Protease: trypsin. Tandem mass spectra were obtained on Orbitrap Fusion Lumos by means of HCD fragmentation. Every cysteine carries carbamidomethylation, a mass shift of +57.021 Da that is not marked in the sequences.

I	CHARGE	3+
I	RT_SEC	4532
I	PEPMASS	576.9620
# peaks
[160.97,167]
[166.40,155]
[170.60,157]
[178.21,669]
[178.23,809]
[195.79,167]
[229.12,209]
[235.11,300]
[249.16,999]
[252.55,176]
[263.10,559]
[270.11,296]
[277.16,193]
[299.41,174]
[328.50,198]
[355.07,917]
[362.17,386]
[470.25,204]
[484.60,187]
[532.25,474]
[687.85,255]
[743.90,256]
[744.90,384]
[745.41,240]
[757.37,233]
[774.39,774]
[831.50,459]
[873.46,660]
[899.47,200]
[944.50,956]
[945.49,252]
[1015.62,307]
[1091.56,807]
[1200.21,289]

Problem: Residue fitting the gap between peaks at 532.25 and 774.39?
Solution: Observed 242.14, residue mass 242.14, matched to lysine (K) with a diglycine remnant of ubiquitin.

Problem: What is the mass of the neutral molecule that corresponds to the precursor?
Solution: Neutral mass = 3 × (m/z − 1.00728) = 1727.864 Da.

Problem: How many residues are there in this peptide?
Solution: The peptide has 13 residues.

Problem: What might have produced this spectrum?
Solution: YLDFVFAVK(gg)NENR (confidence 99%)

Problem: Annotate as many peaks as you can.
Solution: 532.25 [y4+]; 774.39 [y5+]; 873.46 [y6+]; 944.50 [y7+]; 1091.56 [y8+]; 277.16 [b2+]; 249.16 [a2+]; 362.17 [internal-DFV]

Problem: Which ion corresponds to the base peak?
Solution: Peak m/z 249.16 -> a2+: the first 2 residues (YL), charge 1+, minus CO.

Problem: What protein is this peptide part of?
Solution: Lysosome-associated membrane glycoprotein 2 (LAMP2, P13473), residues 281 to 293.